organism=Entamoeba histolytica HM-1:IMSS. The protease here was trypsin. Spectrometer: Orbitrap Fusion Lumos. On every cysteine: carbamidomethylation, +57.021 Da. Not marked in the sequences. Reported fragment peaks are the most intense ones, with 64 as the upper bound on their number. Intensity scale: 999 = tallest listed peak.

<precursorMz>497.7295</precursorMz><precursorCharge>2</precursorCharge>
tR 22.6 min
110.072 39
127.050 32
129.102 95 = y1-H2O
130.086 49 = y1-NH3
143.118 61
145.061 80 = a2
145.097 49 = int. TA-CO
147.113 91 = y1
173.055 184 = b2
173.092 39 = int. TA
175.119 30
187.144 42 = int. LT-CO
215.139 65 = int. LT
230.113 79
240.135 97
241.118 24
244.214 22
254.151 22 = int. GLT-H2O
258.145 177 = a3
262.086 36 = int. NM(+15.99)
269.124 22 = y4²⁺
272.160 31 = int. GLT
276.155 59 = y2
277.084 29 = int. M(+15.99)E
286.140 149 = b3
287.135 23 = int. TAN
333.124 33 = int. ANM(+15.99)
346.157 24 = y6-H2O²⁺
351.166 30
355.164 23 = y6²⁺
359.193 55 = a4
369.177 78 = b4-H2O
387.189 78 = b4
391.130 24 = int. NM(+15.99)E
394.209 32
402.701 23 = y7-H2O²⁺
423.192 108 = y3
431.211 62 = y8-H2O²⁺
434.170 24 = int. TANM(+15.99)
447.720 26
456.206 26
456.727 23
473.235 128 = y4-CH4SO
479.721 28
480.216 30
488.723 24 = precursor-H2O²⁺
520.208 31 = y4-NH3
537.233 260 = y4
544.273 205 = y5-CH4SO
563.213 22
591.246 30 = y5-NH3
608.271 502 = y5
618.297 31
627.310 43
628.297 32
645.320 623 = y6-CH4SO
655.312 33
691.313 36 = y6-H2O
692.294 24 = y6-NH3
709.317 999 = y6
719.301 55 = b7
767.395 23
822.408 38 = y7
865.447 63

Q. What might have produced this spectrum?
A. DGLTANM(+15.99)EK
Confidence: near certain, 99%
Alternatives: none close